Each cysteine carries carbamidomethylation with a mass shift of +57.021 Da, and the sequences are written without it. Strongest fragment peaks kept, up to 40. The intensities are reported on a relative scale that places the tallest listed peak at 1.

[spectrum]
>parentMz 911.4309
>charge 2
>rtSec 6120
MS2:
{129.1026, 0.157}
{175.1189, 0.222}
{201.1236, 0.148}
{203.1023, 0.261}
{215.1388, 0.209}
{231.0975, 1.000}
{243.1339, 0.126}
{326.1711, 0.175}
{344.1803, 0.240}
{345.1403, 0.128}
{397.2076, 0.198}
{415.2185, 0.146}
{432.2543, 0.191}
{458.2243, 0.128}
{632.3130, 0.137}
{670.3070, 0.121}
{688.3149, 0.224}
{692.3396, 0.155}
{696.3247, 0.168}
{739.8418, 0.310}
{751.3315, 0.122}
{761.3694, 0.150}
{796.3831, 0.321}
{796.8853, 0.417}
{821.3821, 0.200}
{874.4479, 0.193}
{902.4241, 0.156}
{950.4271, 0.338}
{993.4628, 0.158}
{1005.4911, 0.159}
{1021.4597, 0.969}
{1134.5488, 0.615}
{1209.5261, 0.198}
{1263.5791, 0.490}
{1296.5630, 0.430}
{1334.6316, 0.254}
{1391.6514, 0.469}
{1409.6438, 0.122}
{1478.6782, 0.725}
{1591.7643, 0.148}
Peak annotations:
175.1189 y1 +R
432.2543 y3 +KE
692.3396 y5 +ME
821.3821 y6 +E
950.4271 y7 +E
1021.4597 y8 +A
1134.5488 y9 +I
1263.5791 y10 +E
1334.6316 y11 +A
1391.6514 y12 +G
696.3247 y12++
1478.6782 y13 +S
739.8418 y13++
1591.7643 y14 +I
796.3831 y14++
231.0975 b2 +TE
344.1803 b3 +I
688.3149 b7
326.1711 b3-H2O
670.3070 b7-H2O
751.3315 b14-NH3++
203.1023 a2
902.4241 parent-H2O++
201.1236 internal IS
215.1388 internal EI-CO
243.1339 internal EI
345.1403 internal SGAE
796.8853 y14++ iso1
Leading candidate: TEISGAEIAEEMEKER, high
Modifications: none
Elemental formula: C74H124N20O31S
Intensity explained: 80%
Backbone bonds with an ion: 12 of 15
Precursor neutral mass: 1820.847 Da

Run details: The sample derives from Homo sapiens. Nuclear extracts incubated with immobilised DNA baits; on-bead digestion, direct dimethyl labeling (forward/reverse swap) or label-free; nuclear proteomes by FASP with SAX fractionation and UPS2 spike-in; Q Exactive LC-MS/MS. Sample conditions: material: peripheral blood mononuclear cell nuclear extract; treatment: none (nuclear proteome); extract: nuclear extract, FASP digest; method: label-free, SAX fractionation; fraction: SAX pH 3. The peptides come from proteins digested with trypsin. The fragmentation method was HCD.